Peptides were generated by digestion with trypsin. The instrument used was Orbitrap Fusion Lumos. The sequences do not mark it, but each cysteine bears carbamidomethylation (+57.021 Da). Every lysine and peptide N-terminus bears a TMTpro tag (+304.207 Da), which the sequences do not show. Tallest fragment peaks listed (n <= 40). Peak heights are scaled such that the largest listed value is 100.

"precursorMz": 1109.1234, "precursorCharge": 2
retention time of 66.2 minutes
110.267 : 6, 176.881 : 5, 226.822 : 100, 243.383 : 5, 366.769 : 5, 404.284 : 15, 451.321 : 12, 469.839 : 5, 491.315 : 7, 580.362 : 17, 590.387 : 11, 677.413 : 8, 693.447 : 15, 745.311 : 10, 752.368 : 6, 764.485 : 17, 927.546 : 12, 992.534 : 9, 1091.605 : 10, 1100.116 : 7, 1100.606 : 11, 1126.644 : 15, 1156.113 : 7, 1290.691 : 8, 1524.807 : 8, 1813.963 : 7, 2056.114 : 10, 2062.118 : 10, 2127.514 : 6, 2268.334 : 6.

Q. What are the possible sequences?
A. VSVSGSGNVAQYAIEK
Chance of being right: 99%

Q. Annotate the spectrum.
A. 580.362 y2, 764.485 y4, 693.447 y3, 404.284 b1, 1126.644 y7, 927.546 y5, 451.321 y1, 590.387 b3, 1100.606 parent-NH3²⁺, 1091.605 b9, 992.534 b8, 1524.807 b13, 677.413 b4, 1290.691 b11, 1813.963 y15, 1100.116 parent-H2O²⁺, 491.315 b2